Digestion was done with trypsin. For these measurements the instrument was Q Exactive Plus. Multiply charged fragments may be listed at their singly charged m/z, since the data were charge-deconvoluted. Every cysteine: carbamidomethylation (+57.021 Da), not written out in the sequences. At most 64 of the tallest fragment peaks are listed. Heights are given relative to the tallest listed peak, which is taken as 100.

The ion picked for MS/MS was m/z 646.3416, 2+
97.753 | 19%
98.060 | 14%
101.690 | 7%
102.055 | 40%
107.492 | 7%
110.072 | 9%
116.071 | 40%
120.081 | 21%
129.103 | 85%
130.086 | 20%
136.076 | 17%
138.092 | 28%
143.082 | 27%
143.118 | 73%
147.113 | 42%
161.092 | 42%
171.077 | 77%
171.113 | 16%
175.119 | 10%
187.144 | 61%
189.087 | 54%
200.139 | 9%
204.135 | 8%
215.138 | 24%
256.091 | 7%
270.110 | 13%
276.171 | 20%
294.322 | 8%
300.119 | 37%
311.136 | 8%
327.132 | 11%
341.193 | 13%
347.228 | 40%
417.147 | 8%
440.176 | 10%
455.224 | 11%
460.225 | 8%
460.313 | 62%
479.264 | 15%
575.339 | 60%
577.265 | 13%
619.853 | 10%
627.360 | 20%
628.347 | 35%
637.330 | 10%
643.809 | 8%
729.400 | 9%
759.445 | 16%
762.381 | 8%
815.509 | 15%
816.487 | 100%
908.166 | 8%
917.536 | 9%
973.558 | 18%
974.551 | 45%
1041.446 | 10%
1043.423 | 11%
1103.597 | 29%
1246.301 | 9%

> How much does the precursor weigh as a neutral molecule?
The expression (m/z − 1.00728) × 2 evaluates to 1290.669 Da.

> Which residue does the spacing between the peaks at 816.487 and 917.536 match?
gap=101.049; residue=threonine (T); residue mass=101.048

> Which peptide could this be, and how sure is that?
{"STEGTGIAN[Deamidated]LTVK": "confident, 99%"}

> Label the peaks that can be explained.
816.487 y8
129.103 y1-18
171.077 b2-18
143.118 internal-GI-28
460.313 y4
187.144 internal-LT-28
575.339 y5
189.087 b2
974.551 y10
147.113 y1
161.092 a2
102.055 immonium E
347.228 y3
300.119 b3-18
1103.597 y11
215.138 internal-LT
130.086 y1-17
171.113 internal-GI
479.264 y10-17^2+
637.330 parent-18^2+
917.536 y9

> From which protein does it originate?
YceI-like domain-containing protein (SAMN05444388_101122, A0A1M5FVA0), residues 50 to 62.

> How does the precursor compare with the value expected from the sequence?
A theoretical m/z of 646.3406 puts the error at +1.5 ppm.

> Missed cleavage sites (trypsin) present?
There are none.